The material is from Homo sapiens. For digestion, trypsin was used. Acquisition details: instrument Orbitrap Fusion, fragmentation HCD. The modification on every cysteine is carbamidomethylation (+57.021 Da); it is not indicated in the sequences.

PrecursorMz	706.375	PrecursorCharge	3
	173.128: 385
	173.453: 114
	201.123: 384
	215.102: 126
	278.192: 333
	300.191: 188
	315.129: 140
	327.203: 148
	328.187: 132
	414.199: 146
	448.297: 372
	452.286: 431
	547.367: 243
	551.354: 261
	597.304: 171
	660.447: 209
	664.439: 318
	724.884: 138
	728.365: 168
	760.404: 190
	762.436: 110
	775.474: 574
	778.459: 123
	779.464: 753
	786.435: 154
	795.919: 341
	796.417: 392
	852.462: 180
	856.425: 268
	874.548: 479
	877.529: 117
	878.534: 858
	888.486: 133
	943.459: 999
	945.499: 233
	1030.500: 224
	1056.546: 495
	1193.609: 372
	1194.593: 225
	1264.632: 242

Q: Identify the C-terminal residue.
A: Arginine, symbol R.

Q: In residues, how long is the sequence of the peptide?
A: 22 residues.

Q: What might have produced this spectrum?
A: {"GAVDALAAALAHISGASSFEPR(+6)": "99%"}

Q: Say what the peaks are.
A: 943.459 -> y9; 1056.546 -> y10; 796.417 -> y16++ iso1; 1193.609 -> y11; 795.919 -> y16++; 278.192 -> y2; 856.425 -> y8; 1264.632 -> y12; 945.499 -> y19++; 760.404 -> y15++; 852.462 -> y17++; 597.304 -> y11++; 728.365 -> y6; 327.203 -> int ALAA; 414.199 -> b5; 724.884 -> y14++

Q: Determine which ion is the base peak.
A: The identity of the m/z 943.459 peak is y9: the last 9 residues (SGASSFEPR), charge 1+.

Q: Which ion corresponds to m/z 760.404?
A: At m/z 760.404 the ion is y15++, which denotes the last 15 residues (AALAHISGASSFEPR), charge 2+.